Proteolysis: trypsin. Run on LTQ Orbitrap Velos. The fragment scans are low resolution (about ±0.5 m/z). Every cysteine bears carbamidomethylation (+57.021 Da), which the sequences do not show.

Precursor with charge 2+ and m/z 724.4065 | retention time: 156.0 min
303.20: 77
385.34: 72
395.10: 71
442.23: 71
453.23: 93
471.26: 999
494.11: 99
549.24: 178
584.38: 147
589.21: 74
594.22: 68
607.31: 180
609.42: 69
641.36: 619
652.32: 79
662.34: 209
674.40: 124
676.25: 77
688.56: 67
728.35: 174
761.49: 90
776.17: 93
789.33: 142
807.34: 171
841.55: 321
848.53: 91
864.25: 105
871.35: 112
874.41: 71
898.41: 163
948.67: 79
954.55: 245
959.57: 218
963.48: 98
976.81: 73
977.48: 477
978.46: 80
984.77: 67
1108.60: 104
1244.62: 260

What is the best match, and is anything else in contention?
1. FSCVLLSGIPAVGK (99%)

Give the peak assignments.
303.20 → y3+
395.10 → b3+
453.23 → y5-H2O+
471.26 → y5+
494.11 → b4+
584.38 → y6+
589.21 → b5-H2O+
607.31 → b5+ or y12++
641.36 → y7+
728.35 → y8+
789.33 → b7-H2O+
807.34 → b7+
841.55 → y9+
864.25 → b8+
954.55 → y10+
959.57 → b9-H2O+
977.48 → b9+
978.46 → b9+ isotope
1244.62 → b12+